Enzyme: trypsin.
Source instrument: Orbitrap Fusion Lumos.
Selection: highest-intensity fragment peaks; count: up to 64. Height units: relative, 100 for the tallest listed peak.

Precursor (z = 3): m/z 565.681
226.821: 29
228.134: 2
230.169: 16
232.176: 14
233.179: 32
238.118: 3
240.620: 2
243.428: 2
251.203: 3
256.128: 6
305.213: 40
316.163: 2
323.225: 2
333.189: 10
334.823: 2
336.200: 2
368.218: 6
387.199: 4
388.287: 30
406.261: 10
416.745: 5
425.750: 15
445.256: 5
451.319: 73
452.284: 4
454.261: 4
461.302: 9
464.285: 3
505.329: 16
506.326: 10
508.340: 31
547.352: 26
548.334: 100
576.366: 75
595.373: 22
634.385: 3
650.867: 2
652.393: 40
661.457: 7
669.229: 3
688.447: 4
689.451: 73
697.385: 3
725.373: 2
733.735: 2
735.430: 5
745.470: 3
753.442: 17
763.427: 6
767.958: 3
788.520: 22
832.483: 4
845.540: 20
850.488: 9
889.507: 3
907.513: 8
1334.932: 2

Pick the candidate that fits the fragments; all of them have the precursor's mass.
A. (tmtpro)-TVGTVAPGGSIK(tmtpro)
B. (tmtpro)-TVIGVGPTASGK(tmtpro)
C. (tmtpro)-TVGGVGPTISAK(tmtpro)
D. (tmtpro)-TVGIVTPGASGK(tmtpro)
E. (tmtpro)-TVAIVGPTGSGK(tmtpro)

E, (tmtpro)-TVAIVGPTGSGK(tmtpro).

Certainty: 99%
Assigned peaks:
238.118 → internal-GPT-H2O
256.128 → internal-GPT
305.213 → cleaved tag
368.218 → y(5)-H2O²⁺
406.261 → b(1)
416.745 → y(6)-H2O²⁺
425.750 → y(6)²⁺
445.256 → y(7)-H2O²⁺
451.319 → y(1)
454.261 → y(7)²⁺
505.329 → b(2)
508.340 → y(2)
576.366 → b(3)
595.373 → y(3)
634.385 → y(4)-H2O
652.393 → y(4)
661.457 → a(4)
689.451 → b(4)
735.430 → y(5)-H2O
753.442 → y(5)
788.520 → b(5)
832.483 → y(6)-H2O
845.540 → b(6)
850.488 → y(6)
889.507 → y(7)-H2O
907.513 → y(7)